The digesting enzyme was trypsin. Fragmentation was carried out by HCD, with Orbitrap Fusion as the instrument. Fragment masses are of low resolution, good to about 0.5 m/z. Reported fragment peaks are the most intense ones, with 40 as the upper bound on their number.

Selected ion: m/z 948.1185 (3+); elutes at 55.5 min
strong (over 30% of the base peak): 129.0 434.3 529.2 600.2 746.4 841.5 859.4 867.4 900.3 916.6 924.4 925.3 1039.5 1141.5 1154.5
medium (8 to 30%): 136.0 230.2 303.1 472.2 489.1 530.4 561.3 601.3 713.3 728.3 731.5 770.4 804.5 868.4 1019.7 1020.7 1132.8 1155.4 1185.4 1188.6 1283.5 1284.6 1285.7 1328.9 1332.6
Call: VSSGTEPNRAWFQVEDDGPGIAPEQR 99%
Mods: none | Elemental formula: C122H184N36O43 | Calculated monoisotopic mass: 2841.3318 Da | Intensity explained: 57% | Bond coverage: 15 of 25 | Measured neutral mass: 2841.334 Da | Order not shown by the fragments: V1-S2, S3-T5, P7-W11, Q13-V14, P23-E24, Q25-R26
Annotation: 529.2 y4; 600.2 y5; 924.4 y9; 1141.5 y20 2+; 867.4 y8; 1154.5 y11; 434.3 y8 2+; 925.3 y9 M+1; 1039.5 y10; 1283.5 y12; 601.3 y5 M+1; 1185.4 b11; 530.4 y4 M+1; 303.1 y2; 561.3 b6; 1332.6 b12; 713.3 y6; 868.4 y8 M+1; 770.4 y7; 804.5 y21 3+; 1155.4 y11 M+1; 1328.9 y24 2+